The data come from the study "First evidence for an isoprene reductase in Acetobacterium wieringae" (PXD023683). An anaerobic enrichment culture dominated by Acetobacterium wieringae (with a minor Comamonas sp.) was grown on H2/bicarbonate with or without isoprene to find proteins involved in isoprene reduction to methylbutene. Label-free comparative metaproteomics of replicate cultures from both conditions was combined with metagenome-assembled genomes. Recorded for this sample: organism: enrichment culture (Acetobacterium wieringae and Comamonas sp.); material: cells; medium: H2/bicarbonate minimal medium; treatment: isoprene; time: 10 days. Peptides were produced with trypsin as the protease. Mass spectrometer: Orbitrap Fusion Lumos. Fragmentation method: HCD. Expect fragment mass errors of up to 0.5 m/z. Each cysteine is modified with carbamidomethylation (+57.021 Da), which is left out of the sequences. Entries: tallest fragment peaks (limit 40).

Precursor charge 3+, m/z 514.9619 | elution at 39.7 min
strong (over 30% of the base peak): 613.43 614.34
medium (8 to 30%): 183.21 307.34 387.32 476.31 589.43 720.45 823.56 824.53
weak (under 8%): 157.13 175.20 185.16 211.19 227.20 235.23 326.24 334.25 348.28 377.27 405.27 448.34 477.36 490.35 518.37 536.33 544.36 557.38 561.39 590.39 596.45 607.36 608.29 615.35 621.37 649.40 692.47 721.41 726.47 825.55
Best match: IAYVAAMPIPEVIR - 99%
Modifications: none
Monoisotopic mass: 1541.8640 Da
Precursor error: -0.1 ppm
Share of listed intensity explained: 75%
Residues whose order the peaks leave open: I1-A2, V4-A5, P10-E11, V12-I13
Annotation:
  175.20 y(1) +R
  387.32 y(3) +VI
  613.43 y(5) +PE
  307.34 y(5) 2+
  726.47 y(6) +I
  823.56 y(7) +P
  185.16 b(2) +IA
  348.28 b(3) +Y
  518.37 b(5) +VA
  589.43 b(6) +A
  720.45 b(7) +M
  490.35 a(5)
  561.39 a(6)
  590.39 b(6) isotope
  614.34 y(5) isotope
  721.41 b(7) isotope
  824.53 y(7) isotope